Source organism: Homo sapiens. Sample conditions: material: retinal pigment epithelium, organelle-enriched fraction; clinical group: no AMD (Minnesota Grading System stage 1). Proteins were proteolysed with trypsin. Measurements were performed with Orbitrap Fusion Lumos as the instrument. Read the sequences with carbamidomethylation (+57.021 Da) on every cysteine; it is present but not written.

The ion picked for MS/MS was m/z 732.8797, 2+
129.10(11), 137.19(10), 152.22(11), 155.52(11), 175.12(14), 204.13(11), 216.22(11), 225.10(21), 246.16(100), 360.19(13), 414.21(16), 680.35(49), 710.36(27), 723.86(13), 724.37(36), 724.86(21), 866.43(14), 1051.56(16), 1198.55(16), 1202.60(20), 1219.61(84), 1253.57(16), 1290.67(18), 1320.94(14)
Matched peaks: 175.12 (y1 +R) | 246.16 (y2 +A) | 1051.56 (y10) | 414.21 (b3 +RQE) | 710.36 (b6 +PAQ) | 1219.61 (b11) | 1290.67 (b12 +A) | 866.43 (y8-NH3) | 1202.60 (b11-NH3) | 724.37 (parent-NH3++)
Shortlist:
  RQEPAQPPISDAR - probable
Share of listed intensity explained: 60% | Bond coverage: 4 of 12 | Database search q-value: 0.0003 | Order not fixed by the main ion series: R1-E3, P4-Q6, P7-D11